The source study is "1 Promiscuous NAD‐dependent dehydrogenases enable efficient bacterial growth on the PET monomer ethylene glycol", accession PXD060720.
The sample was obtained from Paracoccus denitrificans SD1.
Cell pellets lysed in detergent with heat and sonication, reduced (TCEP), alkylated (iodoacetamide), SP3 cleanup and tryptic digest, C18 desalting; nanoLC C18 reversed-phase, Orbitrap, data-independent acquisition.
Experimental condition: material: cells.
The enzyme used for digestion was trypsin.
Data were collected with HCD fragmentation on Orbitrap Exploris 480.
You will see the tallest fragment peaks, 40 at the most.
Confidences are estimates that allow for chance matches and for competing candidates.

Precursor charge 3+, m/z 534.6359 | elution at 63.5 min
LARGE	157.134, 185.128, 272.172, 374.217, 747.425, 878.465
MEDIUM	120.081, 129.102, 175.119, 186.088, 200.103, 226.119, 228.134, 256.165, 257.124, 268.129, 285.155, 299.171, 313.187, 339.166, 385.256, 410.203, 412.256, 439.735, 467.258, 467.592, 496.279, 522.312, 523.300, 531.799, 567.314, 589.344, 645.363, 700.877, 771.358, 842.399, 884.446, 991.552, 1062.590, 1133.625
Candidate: LAQGVAALMPQHLPR (prob. 0.99)
Mods: none
Elemental formula: C71H120N22O18S
Theoretical neutral mass: 1600.8872 Da
Share of listed intensity explained: 82%
Bonds covered: 11 of 14
Source protein: Quinone-dependent D-lactate dehydrogenase (dld, A1B668)
Protein positions: 366-380
Residues the ladder does not order: L1-A2, G4-V5, P10-Q11
What each peak is: 175.119 (y1) | 272.172 (y2) | 385.256 (y3) | 522.312 (y4) | 747.425 (y6) | 374.217 (y6^2+) | 878.465 (y7) | 439.735 (y7^2+) | 991.552 (y8) | 496.279 (y8^2+) | 1062.590 (y9) | 531.799 (y9^2+) | 1133.625 (y10) | 567.314 (y10^2+) | 645.363 (y12^2+) | 185.128 (b2) | 313.187 (b3) | 700.877 (y13-17^2+) | 157.134 (a2) | 186.088 (internal QG) | 200.103 (internal AQ) | 226.119 (internal PQ) | 228.134 (internal GVA) | 256.165 (internal AAL) | 257.124 (internal AQG) | 285.155 (internal QGV) | 299.171 (internal GVAA)